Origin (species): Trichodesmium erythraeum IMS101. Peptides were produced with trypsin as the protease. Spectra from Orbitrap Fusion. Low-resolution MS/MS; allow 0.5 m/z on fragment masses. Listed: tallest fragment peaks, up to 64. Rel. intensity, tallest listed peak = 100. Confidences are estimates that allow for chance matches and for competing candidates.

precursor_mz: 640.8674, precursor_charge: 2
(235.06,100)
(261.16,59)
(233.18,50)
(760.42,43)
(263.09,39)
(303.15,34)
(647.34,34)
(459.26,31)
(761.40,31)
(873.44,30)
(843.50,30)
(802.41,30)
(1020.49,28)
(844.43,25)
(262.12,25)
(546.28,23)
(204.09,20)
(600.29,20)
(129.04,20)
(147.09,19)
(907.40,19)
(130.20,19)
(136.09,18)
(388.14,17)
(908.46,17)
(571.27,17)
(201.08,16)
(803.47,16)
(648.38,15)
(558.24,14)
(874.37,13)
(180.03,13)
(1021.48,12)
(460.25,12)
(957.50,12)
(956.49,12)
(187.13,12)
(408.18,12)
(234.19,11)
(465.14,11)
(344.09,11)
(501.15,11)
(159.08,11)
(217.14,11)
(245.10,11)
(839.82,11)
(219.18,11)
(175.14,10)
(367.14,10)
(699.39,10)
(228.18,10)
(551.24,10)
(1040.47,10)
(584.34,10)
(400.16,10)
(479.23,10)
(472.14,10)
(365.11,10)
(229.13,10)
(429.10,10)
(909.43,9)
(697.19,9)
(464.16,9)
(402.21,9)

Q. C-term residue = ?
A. K, lysine.

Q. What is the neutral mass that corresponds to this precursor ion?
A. By the relation M = (m/z − 1.00728) × 2, M is 1279.720 Da.

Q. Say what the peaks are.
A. y1 +K at 147.09, y4 +GAL at 388.14, y5 +A at 459.26, y6 +S at 546.28, y7 +T at 647.34, y8 +L at 760.42, y9 +M(ox) at 907.40, y10 +I at 1020.49, y11^2 +F at 584.34, b2 +LF at 261.16, y1-H2O at 129.04, a2 at 233.18, y5 13C at 460.25, y7 13C at 648.38

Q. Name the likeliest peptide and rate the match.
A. LFIM(ox)LTSAGALK
Probability: 0.99
Lower-ranked matches: none close

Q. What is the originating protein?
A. Serine/threonine protein kinase (Tery_3510, Q10YS4), residues 132 to 143.

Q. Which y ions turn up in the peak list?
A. y1, y4, y5, y6, y7, y8, y9, y10 and y11.

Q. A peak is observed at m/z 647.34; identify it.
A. mz=647.34; ion=y7; description=the last 7 residues (TSAGALK), charge 1+

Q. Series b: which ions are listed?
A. b2.